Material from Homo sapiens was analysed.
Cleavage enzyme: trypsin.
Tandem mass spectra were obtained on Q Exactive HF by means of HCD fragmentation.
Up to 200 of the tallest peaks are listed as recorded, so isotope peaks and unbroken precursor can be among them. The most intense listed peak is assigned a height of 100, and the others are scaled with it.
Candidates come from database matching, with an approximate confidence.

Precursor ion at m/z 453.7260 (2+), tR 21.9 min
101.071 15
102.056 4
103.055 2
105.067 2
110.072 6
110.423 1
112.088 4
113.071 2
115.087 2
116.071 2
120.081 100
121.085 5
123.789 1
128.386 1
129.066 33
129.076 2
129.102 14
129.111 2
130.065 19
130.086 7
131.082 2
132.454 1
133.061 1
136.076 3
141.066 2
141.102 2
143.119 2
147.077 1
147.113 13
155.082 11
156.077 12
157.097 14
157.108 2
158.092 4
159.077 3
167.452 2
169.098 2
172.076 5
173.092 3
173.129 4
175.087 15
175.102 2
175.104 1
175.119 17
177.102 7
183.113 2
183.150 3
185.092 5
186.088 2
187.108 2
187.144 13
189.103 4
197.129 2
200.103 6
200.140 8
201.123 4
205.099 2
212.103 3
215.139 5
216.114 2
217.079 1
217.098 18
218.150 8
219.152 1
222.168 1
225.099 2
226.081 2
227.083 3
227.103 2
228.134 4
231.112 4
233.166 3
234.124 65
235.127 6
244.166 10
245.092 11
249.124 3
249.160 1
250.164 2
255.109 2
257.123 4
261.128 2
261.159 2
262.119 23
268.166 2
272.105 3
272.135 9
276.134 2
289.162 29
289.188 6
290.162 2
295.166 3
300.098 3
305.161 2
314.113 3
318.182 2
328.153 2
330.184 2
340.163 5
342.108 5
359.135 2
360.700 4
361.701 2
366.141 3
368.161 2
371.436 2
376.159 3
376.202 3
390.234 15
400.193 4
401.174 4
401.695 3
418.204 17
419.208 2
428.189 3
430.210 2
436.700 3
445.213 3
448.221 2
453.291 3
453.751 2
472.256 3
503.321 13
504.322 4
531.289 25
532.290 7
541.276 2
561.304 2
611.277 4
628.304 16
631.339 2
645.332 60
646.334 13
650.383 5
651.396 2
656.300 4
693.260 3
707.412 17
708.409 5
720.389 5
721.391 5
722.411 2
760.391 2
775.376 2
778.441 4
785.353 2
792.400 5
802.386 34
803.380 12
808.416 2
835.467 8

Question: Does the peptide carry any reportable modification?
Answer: The answer is no.

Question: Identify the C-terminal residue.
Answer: It is arginine (R).

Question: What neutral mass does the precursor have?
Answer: 905.437 Da, the result of (m/z minus 1.00728) times 2.

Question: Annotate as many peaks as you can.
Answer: 102.056 imm E, 112.088 imm R-NH3, 120.081 imm F, 121.085 imm F+i, 157.108 y1-H2O, 158.092 y1-NH3, 175.119 y1, 200.140 int(NL-CO), 228.134 int(NL), 234.124 a2, 235.127 a2+i, 245.092 b2-NH3, 262.119 b2, 272.135 y2-NH3, 289.162 y2, 290.162 y2+i, 359.135 b3-NH3, 376.159 b3, 400.193 y3-H2O, 401.174 y3-NH3, 418.204 y3, 419.208 y3+i, 445.213 parent-NH3^2, 531.289 y4, 532.290 y4+i, 628.304 y5-NH3, 645.332 y5, 646.334 y5+i, 775.376 y6-NH3, 792.400 y6

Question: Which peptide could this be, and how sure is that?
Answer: NFNLENR [very high]

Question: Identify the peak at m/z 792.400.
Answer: m/z 792.400 is assigned as y6, that is, the last 6 residues (FNLENR), charge 1+.

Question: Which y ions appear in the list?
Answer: y1, y2, y3, y4, y5 and y6.